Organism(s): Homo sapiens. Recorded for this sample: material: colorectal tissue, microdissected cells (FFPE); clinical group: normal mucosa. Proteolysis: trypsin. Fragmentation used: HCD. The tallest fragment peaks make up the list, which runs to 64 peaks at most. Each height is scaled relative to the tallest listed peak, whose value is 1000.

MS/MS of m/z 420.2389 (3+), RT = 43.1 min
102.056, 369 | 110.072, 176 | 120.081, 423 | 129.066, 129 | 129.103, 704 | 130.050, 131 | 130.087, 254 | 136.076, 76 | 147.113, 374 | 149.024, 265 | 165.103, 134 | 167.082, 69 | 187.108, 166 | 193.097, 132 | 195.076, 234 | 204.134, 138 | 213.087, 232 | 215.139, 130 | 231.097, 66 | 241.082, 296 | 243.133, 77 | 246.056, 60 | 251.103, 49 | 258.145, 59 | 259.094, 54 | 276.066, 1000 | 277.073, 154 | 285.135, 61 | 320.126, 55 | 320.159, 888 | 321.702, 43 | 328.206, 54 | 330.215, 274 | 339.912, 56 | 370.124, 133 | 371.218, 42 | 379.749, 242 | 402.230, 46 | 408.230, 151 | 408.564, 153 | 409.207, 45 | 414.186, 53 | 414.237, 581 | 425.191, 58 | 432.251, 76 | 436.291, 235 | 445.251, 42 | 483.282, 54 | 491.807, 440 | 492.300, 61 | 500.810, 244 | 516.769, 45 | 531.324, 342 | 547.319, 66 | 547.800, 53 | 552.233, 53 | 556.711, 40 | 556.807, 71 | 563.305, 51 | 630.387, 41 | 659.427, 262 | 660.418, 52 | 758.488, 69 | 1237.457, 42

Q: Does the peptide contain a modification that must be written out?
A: No reportable modification.

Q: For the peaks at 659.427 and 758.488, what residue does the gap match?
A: The observed gap, 99.061, agrees with the residue mass of valine (V), 99.068.

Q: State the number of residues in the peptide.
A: Length: 10 residues.

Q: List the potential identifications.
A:
1) EEELVKVREK (very strong)

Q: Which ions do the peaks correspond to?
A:
  102.056 a_1
  129.103 y_1-H2O
  130.087 y_1-NH3
  147.113 y_1
  215.139 internal-EL-CO
  231.097 a_2
  241.082 b_2-H2O
  243.133 internal-EL
  258.145 y_2-H2O
  259.094 b_2
  321.702 y_5-NH3++
  330.215 y_5++
  370.124 b_3-H2O
  379.749 y_6++
  414.237 b_7++
  432.251 y_3
  436.291 y_7++
  483.282 b_8-H2O++
  491.807 y_8-H2O++
  492.300 y_8-NH3++
  500.810 y_8++
  531.324 y_4
  547.800 b_9-H2O++
  556.807 b_9++
  659.427 y_5
  758.488 y_6

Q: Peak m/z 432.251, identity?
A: The signal at m/z 432.251 is annotated y_3: the last 3 residues (REK), charge 1+.